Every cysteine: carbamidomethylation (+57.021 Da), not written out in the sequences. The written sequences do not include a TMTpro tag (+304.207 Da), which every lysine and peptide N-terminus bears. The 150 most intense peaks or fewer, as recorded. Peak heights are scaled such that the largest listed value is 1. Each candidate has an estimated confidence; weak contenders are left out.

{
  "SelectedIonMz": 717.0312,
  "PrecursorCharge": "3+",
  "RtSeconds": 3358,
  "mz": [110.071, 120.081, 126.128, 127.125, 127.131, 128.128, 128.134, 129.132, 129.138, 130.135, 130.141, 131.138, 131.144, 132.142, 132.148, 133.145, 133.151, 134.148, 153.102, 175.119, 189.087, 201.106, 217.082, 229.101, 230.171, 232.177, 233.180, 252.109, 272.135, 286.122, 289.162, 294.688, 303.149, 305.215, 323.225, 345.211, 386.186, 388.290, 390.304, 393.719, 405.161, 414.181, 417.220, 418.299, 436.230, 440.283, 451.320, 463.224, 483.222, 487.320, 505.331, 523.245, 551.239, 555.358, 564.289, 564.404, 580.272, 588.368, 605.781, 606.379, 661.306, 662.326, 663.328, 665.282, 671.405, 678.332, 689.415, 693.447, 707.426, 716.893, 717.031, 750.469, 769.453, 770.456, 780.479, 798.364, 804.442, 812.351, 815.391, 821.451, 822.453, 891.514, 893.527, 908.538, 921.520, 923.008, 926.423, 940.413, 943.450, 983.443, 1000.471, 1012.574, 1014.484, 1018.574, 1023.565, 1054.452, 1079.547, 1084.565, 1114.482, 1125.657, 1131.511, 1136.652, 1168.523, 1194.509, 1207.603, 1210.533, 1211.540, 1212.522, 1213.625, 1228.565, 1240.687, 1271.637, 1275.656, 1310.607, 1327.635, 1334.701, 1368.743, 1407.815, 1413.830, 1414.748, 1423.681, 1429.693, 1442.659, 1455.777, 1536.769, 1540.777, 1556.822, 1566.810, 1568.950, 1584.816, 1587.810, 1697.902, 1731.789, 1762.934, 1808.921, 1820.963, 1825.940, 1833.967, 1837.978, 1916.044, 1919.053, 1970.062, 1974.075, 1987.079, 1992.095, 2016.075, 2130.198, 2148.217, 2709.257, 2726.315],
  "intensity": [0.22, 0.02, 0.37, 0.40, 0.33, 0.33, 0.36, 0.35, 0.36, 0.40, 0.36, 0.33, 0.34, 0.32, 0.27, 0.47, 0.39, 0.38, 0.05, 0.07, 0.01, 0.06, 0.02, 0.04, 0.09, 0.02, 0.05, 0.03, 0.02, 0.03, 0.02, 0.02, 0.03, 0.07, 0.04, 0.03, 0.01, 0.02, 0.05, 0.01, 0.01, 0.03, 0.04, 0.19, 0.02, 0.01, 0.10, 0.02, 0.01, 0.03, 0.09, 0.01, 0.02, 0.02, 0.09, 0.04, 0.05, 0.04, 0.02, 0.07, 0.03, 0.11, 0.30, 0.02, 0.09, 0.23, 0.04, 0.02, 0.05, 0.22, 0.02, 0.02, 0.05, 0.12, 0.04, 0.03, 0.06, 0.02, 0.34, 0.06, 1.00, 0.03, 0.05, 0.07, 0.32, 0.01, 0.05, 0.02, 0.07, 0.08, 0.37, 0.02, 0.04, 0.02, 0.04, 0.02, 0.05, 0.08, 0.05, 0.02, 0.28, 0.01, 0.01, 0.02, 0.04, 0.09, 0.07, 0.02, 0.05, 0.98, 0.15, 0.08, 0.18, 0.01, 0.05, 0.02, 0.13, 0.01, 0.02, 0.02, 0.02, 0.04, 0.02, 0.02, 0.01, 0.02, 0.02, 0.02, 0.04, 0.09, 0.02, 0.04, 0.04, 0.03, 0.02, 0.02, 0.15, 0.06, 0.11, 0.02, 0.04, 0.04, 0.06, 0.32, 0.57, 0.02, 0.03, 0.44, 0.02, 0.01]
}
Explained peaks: 175.119 y1+, 289.162 y2+, 417.220 y3+, 564.289 y4+, 678.332 y5+, 815.391 y6+, 943.450 y7+, 1000.471 y8+, 1131.511 y9+, 1228.565 y10+, 1327.635 y11+, 1442.659 y12+, 1731.789 y15+, 418.299 b1+, 505.331 b2+, 606.379 b3+, 707.426 b4+, 822.453 b5+, 921.520 b6+, 1018.574 b7+, 1334.701 b10+, 272.135 y2-NH3+, 661.306 y5-NH3+, 798.364 y6-NH3+, 926.423 y7-NH3+, 983.443 y8-NH3+, 1114.482 y9-NH3+, 1310.607 y11-NH3+, 487.320 b2-H2O+, 588.368 b3-H2O+, 689.415 b4-H2O+, 804.442 b5-H2O+, 390.304 a1+, 893.527 a6+, 717.031 p+++, 189.087 int ST, 201.106 int PM-CO, 217.082 int TD, 229.101 int PM, 252.109 int HN, 286.122 int PMG, 405.161 int STTD, 414.181 int PMGQ, 551.239 int PMGQH, 665.282 int PMGQHN, 110.071 imm(H), 120.081 imm(F), 305.215 whole tag, 126.128 reporter, 127.125 reporter, 127.131 reporter, 128.128 reporter, 128.134 reporter, 129.132 reporter, 129.138 reporter, 130.135 reporter, 130.141 reporter, 131.138 reporter, 131.144 reporter, 132.142 reporter, 132.148 reporter, 133.145 reporter, 133.151 reporter, 134.148 reporter
Best candidate: ISTTDVPMGQHNFQNR (confident, 99%)
Theoretical neutral mass: 2148.0707 Da
Error: +0.5 ppm
Backbone bonds with an ion: 15 of 15
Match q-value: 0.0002
Protein match: Adenylate cyclase type 2 (Adcy2, P26769)
Position in protein: 522-537
Species: Rattus norvegicus
Measured neutral mass: 2148.072 Da
Residues whose order the peaks leave open: none

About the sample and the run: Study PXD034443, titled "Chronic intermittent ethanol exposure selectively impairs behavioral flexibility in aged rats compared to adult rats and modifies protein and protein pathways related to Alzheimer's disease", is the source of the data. The specimen is from Rattus norvegicus. Sample details: material: hippocampus; time: young adult (8 weeks old at start); tmt mix: ethanol gavage and water gavage rats; fraction: 1. Protease used: trypsin. Data acquired on Q Exactive HF.